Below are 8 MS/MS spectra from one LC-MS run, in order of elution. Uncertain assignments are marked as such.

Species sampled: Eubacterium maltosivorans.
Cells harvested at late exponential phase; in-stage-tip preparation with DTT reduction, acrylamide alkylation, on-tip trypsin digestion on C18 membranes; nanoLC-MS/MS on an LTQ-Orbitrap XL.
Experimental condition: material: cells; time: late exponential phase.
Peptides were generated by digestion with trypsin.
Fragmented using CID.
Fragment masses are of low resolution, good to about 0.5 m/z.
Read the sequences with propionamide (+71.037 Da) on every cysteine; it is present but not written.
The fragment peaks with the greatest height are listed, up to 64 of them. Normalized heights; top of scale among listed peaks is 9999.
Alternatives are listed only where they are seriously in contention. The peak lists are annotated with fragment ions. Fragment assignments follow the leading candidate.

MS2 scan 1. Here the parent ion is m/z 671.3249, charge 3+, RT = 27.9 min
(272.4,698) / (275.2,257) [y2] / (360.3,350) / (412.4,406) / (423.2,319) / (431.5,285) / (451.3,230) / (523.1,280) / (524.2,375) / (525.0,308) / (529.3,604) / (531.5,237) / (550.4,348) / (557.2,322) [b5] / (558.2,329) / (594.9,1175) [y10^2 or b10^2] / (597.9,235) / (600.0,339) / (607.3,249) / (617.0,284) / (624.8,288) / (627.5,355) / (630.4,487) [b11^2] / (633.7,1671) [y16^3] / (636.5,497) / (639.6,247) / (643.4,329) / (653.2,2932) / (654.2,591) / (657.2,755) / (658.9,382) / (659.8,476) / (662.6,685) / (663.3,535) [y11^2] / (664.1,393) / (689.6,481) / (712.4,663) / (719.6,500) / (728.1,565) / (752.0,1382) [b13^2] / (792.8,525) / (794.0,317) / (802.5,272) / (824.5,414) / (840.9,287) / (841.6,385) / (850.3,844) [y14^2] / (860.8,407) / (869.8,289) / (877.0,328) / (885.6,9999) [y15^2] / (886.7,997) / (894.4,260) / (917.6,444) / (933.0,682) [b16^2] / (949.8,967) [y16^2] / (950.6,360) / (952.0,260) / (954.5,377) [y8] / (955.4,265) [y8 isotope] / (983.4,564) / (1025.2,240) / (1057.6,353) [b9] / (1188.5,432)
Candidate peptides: {"LKADEEHYAMAQDYAKK isolated at M+1": "good, 95%"}
Bonds covered: 10 of 16
Species: Eubacterium maltosivorans

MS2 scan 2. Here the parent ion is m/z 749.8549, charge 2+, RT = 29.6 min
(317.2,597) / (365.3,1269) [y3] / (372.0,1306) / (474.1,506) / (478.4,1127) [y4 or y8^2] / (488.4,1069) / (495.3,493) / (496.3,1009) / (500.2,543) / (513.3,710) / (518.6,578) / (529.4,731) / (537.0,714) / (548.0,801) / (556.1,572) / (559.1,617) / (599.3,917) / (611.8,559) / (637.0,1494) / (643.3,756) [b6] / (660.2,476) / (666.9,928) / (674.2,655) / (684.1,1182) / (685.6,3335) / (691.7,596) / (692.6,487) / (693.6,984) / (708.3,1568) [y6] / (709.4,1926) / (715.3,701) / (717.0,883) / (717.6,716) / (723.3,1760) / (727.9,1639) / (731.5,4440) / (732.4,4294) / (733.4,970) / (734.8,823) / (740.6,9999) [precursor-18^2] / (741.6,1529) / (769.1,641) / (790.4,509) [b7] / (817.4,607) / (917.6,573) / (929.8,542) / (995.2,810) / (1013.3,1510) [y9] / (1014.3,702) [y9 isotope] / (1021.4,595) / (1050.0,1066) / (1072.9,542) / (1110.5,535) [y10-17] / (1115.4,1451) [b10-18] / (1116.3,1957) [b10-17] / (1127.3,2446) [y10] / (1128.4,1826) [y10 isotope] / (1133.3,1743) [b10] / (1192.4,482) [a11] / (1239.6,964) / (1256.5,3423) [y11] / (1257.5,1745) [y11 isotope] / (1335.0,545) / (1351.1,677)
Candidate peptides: {"LQENGTM(+15.99)TEISMK isolated at M+1": "firm, 99%"}
Bonds covered: 6 of 12
Species: Eubacterium maltosivorans

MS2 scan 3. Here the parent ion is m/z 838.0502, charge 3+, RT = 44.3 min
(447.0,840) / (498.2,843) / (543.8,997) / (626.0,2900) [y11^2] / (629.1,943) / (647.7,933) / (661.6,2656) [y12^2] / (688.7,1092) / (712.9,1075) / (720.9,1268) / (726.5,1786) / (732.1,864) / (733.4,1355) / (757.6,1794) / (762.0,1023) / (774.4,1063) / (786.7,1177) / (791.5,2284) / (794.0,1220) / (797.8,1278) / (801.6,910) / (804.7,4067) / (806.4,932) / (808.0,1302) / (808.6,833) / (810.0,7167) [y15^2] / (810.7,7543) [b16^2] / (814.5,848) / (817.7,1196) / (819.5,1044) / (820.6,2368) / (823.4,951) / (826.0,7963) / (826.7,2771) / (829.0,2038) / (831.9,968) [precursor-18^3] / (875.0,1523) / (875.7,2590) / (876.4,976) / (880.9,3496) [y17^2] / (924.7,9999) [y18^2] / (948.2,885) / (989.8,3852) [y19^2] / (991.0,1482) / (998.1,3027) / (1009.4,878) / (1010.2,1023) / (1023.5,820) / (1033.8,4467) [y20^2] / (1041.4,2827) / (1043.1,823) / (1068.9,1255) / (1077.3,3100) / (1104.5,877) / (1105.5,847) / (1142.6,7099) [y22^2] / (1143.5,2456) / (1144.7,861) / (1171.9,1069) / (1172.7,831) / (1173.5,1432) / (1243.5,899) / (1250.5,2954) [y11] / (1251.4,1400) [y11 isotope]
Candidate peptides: {"QVM(+15.99)ASMSAAPAEAPSCACGDKVTK isolated at M+1": "tentative, 50%", "QVMASM(+15.99)SAAPAEAPSCACGDKVTK isolated at M+1": "speculative, 35%"}
Same sequence; the site is what is uncertain.
Species: Eubacterium maltosivorans

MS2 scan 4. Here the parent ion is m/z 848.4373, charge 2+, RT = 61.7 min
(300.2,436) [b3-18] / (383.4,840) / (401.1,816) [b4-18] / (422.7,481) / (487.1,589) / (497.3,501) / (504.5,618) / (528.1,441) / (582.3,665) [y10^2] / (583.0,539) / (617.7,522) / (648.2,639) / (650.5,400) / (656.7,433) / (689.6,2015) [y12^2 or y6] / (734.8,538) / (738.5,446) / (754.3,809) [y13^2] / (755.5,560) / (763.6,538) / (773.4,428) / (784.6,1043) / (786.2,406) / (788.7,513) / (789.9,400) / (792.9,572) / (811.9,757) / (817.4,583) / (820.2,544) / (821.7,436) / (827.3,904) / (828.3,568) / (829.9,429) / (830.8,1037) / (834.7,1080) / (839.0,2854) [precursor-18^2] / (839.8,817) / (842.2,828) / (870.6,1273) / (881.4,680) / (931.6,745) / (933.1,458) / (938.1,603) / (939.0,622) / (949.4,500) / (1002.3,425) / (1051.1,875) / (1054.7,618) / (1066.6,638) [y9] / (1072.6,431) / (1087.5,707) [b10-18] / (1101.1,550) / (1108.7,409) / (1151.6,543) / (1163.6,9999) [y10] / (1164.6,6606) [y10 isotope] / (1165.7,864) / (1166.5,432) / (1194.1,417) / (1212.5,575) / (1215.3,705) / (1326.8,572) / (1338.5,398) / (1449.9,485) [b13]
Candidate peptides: {"TSETIPYDVVKESAR isolated at M+1": "firm, 99%"}
Bonds covered: 4 of 14
Species: Eubacterium maltosivorans

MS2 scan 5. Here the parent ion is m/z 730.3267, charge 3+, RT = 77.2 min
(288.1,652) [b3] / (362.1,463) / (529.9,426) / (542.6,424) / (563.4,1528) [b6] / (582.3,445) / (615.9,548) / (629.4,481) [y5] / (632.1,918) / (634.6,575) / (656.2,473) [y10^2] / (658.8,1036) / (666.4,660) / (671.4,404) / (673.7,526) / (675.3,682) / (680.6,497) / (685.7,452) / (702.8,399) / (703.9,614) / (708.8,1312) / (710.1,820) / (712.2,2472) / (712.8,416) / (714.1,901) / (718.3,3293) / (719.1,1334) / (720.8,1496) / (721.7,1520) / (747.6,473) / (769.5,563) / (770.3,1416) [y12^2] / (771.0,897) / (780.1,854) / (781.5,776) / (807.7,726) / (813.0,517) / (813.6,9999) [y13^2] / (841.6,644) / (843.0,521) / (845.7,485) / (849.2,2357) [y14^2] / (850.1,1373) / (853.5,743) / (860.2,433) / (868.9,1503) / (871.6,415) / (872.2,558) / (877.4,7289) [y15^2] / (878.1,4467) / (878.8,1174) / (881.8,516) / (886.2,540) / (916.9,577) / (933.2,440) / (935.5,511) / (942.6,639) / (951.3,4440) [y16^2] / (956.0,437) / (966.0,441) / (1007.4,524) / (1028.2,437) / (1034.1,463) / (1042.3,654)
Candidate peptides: {"DGDFGASDLM(+15.99)NYTRPEVER isolated at M+1": "firm, 99%"}
Bonds covered: 7 of 18
Species: Eubacterium maltosivorans

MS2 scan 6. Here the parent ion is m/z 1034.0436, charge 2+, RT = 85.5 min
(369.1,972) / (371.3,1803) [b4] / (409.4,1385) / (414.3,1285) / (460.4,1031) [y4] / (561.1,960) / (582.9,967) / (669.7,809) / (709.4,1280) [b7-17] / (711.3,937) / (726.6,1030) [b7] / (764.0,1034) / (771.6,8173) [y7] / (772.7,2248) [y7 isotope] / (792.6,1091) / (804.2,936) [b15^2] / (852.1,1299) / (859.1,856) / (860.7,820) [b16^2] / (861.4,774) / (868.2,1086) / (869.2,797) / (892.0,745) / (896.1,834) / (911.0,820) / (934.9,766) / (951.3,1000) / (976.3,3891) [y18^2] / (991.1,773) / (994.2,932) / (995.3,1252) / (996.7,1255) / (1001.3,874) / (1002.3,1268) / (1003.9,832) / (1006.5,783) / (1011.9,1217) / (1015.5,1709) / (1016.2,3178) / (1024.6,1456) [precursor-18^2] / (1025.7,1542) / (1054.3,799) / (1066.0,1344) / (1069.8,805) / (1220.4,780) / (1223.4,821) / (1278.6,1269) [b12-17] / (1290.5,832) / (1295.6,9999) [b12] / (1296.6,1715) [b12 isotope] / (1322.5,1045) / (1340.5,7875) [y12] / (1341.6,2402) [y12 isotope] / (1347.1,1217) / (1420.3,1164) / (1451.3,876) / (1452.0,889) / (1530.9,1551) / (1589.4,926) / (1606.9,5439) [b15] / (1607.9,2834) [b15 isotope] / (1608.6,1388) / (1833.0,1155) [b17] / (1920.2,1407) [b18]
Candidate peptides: {"DAIALNQPDKNDPVDILSK isolated at M+1": "good, 90%"}
Bonds covered: 8 of 18
Species: Eubacterium maltosivorans

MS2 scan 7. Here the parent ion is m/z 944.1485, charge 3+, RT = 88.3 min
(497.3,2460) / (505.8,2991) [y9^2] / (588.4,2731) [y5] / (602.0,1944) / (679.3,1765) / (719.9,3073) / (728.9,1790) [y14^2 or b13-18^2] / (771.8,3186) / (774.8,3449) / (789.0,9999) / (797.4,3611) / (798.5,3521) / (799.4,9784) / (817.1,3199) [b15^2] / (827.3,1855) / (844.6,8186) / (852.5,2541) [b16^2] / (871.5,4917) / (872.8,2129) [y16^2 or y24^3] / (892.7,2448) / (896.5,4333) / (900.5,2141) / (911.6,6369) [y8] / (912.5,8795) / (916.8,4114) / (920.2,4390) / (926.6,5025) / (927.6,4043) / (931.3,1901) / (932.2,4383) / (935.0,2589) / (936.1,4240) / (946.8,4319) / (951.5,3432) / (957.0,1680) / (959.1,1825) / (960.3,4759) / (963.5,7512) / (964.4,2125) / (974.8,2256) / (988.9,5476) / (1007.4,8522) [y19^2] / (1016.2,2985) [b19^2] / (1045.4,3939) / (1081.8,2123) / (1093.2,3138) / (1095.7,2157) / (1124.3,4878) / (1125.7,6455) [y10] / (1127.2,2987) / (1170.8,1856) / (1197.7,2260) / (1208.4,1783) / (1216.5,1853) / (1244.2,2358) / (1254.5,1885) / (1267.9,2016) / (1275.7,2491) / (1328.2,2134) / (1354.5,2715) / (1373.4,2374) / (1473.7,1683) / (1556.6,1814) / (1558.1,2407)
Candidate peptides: {"IVQSMEKPGDNCTGTADVLPLEAQIK isolated at M+2": "fair, 80%", "IVQSMEKPGDN(+0.98)CTGTADVLPLEAQIK isolated at M+1": "speculative, 5%"}
A deamidated peptide is hard to tell from a heavier isotope of the unmodified one.
Species: Eubacterium maltosivorans

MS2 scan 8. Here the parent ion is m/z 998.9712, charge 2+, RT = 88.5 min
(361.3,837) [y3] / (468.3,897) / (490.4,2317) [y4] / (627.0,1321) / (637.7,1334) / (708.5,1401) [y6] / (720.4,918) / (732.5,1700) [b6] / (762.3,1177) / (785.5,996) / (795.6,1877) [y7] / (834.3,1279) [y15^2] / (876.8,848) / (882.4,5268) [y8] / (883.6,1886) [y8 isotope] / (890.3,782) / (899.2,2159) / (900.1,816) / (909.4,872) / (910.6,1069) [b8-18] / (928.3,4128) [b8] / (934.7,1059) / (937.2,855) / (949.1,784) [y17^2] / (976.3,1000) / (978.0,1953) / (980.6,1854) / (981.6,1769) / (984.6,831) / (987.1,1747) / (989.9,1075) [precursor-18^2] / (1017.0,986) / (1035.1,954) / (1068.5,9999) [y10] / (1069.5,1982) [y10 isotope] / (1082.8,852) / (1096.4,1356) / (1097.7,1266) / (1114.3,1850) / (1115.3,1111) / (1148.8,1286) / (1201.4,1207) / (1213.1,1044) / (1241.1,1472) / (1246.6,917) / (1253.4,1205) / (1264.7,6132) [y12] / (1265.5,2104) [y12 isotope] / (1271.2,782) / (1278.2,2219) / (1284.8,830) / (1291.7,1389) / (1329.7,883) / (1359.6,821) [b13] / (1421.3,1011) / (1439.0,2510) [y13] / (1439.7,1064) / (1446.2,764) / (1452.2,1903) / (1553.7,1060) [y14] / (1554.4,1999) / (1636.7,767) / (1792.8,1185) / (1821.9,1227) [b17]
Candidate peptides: {"VTEIDCPVSVSSAFEGER isolated at M+1": "firm, 99%"}
Bonds covered: 13 of 17
Species: Eubacterium maltosivorans